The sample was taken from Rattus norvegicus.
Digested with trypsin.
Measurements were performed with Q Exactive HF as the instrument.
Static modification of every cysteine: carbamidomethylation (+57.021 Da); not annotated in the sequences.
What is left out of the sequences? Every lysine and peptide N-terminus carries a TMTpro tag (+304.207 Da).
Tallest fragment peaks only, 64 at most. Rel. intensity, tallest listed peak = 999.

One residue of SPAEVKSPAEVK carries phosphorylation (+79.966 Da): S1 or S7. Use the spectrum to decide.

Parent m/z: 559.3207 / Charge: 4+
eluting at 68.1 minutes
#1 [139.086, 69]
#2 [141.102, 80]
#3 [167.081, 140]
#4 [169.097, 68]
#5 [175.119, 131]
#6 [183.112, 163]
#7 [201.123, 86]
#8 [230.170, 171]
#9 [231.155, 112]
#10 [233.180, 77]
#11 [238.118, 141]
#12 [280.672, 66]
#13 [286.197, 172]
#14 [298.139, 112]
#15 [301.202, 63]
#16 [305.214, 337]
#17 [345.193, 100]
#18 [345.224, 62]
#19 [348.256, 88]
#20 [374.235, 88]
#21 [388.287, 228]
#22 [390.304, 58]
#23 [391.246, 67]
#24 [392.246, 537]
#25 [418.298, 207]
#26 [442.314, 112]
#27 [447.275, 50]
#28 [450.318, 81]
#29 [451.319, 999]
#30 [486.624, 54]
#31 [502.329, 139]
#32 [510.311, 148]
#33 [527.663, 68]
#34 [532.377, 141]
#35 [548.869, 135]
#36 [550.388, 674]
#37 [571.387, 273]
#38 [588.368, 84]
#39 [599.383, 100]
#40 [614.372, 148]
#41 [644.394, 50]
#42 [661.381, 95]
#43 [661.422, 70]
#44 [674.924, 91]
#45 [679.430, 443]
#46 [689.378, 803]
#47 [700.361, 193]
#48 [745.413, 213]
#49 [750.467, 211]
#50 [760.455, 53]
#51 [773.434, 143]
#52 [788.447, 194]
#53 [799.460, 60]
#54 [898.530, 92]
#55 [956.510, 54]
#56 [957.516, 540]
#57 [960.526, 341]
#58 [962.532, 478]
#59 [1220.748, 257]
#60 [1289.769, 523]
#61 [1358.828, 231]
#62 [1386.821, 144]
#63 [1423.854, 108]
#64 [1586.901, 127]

S7, not S1, is consistent with b1 at 392.246, b4 at 689.378 and b6 at 1220.748. The answer is S7, corresponding to SPAEVKS(ph)PAEVK.

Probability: 99%
Peak annotations:
141.102	int(PA-CO)
169.097	int(PA)
298.139	int(PAE)
305.214	tag ion
392.246	b1
451.319	y1
532.377	y2-H2O
550.388	y2
661.381	a4
661.422	y3-H2O
674.924	y7-H3PO4²⁺
679.430	y3
689.378	b4
750.467	y4
760.455	a5
788.447	b5
1220.748	b6
1289.769	b7-H3PO4
1386.821	b8-H3PO4
1586.901	b10-H3PO4